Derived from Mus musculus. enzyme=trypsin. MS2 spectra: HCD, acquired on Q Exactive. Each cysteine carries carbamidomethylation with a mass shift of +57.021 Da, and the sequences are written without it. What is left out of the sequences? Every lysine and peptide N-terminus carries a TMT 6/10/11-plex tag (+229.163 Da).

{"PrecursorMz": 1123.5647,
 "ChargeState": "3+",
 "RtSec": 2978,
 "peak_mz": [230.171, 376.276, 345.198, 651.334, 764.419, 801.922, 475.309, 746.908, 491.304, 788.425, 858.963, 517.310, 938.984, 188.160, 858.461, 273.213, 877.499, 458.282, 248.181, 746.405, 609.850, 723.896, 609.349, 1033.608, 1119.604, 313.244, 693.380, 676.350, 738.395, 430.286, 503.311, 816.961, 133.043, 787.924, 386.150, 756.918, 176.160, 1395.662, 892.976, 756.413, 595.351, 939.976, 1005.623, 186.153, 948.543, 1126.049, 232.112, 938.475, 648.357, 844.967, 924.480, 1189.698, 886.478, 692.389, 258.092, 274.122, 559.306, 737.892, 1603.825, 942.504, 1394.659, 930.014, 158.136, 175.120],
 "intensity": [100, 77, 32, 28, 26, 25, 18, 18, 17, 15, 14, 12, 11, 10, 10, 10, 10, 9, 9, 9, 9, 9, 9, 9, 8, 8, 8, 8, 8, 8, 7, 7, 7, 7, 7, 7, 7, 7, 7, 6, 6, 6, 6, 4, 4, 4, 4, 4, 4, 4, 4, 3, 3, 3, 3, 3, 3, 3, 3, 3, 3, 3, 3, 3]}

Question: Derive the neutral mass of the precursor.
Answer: Result 3367.672 Da; calc: (m/z − 1.00728) × 3.

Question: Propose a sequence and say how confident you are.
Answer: DIW[Dioxidation]KPSPCQICVCDNGAILCDK [90%]

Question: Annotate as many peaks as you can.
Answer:
* 230.17 = cleaved tag
* 376.28 = y1
* 345.20 = b1
* 651.33 = y3
* 764.42 = y4
* 801.92 = b9++
* 491.30 = y2
* 858.96 = b10++ M+1
* 517.31 = b4++
* 858.46 = b10++
* 877.50 = y5
* 458.28 = b2
* 746.41 = y4-H2O
* 609.85 = b6++ M+1
* 609.35 = b6++
* 1033.61 = b4
* 1119.60 = y8
* 676.35 = b3
* 430.29 = a2
* 133.04 = C(cam) immonium
* 386.15 = internal PCQ
* 948.54 = y6
* 938.48 = b11++
* 648.36 = a3
* 258.09 = internal PC
* 274.12 = internal IC
* 737.89 = b8++
* 1394.66 = y10

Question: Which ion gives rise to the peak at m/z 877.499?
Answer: m/z 877.499 is y5: the last 5 residues (ILCDK), charge 1+.

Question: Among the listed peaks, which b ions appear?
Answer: b1, b2, b3, b4, b6, b8, b9, b10 and b11.

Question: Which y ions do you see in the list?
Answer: y1, y2, y3, y4, y5, y6, y8 and y10.